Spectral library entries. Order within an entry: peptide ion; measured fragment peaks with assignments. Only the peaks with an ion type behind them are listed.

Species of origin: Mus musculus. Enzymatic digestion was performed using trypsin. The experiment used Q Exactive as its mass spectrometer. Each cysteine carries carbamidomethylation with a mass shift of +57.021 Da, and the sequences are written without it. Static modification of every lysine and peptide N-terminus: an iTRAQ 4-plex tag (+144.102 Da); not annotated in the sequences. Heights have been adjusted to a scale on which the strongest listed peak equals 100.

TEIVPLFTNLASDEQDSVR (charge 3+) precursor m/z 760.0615
101.071 7 Q immonium
120.081 59 F immonium
145.109 32 cleaved tag
158.092 7 y_1-NH3
175.119 50 y_1
183.149 13 int(PL-CO)
211.144 13 int(PL)
216.098 10 int(TN)
246.156 6 b_1
344.195 6 y_3-NH3
361.219 22 y_3
375.199 28 b_2
460.289 8 a_3
488.283 50 b_3
559.355 7 a_4
587.352 100 b_4
604.304 9 y_5
684.401 8 b_5
733.348 23 y_6
797.489 31 b_6
848.369 11 y_7
935.406 36 y_8
1006.443 45 y_9
1119.524 6 y_10
Probability correct: 0.99

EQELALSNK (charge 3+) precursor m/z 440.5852
101.071 4 Q immonium
102.055 6 E immonium
145.108 28 cleaved tag
246.157 9 a_1
274.152 16 b_1
291.215 67 y_1
388.231 15 y_2-NH3
402.211 22 b_2
405.258 26 y_2
474.280 5 y_3-H2O
475.263 6 y_3-NH3
492.290 60 y_3
503.258 17 a_3
531.253 100 b_3
605.375 13 y_4
616.344 11 a_4
644.338 52 b_4
676.412 5 y_5
715.375 25 b_5
Probability correct: 0.99

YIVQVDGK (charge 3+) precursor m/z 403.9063
101.071 13 Q immonium
136.076 9 Y immonium
145.108 45 cleaved tag
274.187 4 y_1-NH3
280.178 10 a_1
291.215 100 y_1
308.173 60 b_1
348.236 93 y_2
393.262 10 a_2
421.256 84 b_2
445.253 9 y_3-H2O
463.263 40 y_3
492.331 10 a_3
520.325 35 b_3
562.332 8 y_4
648.385 6 b_4
673.362 2 y_5-NH3
Probability correct: 0.99

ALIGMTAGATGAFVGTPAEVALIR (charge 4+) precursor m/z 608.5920
104.053 10 M immonium
120.081 77 F immonium
141.102 13 int(PA-CO)
145.109 15 cleaved tag
169.097 18 int(PA)
175.119 41 y_1
212.103 13 int(TAG-H2O)
230.113 21 int(TAG)
276.134 18 int(GAF)
298.139 17 int(PAE)
329.231 25 b_2
401.287 13 y_3
434.766 25 y_8^2
442.315 28 b_3
472.324 33 y_4
499.336 100 b_4
571.395 30 y_5
630.377 35 b_5
700.436 38 y_6
713.414 39 b_6-H2O
731.426 20 b_6
771.472 40 y_7
784.453 10 b_7-H2O
859.484 27 b_8
868.526 87 y_8
1008.584 25 y_10-H2O
1026.594 44 y_10
1125.664 12 y_11
Probability correct: 0.99